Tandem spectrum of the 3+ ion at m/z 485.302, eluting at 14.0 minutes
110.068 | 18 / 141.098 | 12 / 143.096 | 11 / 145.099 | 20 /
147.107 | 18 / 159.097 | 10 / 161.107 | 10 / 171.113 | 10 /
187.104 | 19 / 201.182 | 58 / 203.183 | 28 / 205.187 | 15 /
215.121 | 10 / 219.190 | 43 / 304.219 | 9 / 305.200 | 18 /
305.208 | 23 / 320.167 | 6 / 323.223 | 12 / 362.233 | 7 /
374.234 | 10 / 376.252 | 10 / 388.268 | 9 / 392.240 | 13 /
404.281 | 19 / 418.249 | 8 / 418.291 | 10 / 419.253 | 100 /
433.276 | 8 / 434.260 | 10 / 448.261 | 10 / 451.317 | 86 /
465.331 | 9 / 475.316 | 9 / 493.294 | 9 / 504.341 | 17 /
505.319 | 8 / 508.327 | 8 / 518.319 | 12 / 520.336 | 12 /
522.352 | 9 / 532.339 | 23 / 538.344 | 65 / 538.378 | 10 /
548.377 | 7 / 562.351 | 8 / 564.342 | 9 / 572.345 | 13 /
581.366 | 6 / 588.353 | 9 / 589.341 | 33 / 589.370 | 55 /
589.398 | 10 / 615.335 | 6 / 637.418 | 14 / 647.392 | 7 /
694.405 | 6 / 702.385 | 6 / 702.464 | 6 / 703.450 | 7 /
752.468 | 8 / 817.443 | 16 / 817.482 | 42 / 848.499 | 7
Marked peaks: 451.317 y1 | 538.344 y2 | 637.418 y3 | 433.276 y5(2+) | 518.319 y7(2+) | 419.253 b1 | 532.339 b2 | 589.370 b3 | 817.482 b5 | 520.336 y2-H2O | 848.499 y5-NH3 | 572.345 b3-NH3 | 504.341 a2 | 171.113 internal LG
Best candidate: (+304.21)-NLGLDVSK(+304.21)
Match probability: 0.99
PTMs: an iTRAQ 8-plex tag on the N-terminus and an iTRAQ 8-plex tag on K8
Theoretical neutral mass: 1452.8762 Da

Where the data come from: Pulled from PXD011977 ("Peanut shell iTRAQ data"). Taxonomy: Arachis hypogaea. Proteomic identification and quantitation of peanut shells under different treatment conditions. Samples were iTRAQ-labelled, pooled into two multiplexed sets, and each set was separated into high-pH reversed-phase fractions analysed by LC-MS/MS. Sample details: run type: fraction series; material: shell; extract: high-pH reversed-phase peptide fraction; itraq channels: mixed treatment conditions. Proteolysis was carried out with trypsin. Instrument for these spectra: TripleTOF 5600.